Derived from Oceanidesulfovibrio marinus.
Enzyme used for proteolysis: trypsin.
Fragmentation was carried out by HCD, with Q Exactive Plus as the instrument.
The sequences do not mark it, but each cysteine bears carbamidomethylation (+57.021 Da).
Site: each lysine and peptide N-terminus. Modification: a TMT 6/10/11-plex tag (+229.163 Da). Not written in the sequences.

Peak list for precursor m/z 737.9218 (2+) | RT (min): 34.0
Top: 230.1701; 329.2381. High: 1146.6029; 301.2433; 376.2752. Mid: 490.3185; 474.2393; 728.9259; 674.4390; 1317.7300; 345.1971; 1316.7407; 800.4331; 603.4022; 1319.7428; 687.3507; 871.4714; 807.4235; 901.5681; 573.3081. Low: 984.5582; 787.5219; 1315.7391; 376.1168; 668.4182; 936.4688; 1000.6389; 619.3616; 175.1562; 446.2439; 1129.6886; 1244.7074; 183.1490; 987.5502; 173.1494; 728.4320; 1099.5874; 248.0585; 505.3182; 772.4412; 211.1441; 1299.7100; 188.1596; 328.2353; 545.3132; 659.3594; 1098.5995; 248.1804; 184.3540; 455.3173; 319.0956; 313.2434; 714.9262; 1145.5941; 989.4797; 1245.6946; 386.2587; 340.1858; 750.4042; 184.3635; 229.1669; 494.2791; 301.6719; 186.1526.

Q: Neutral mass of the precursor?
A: 1473.829 Da, calculated as (m/z − 1.00728) × 2.

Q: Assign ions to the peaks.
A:
230.1701,tag ion
301.2433,a1
329.2381,b1
340.1858,int PLE
376.2752,y1
505.3182,y2
619.3616,y3
668.4182,b4
750.4042,y4
807.4235,y5
936.4688,y6
1146.6029,y8

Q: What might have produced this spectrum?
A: VPLEGMNEK - near certain, 99%
Probably co-isolated: DEVNLALNK/2 at m/z 737.44, with b2 474.2393, y2 490.3185, b3 573.3081, y3 603.4022, y4 674.4390, b4 687.3507, y5 787.5219, b5 800.4331, b6 871.4714, y6 901.5681, b7 984.5582, y7 1000.6389, b8 1098.5995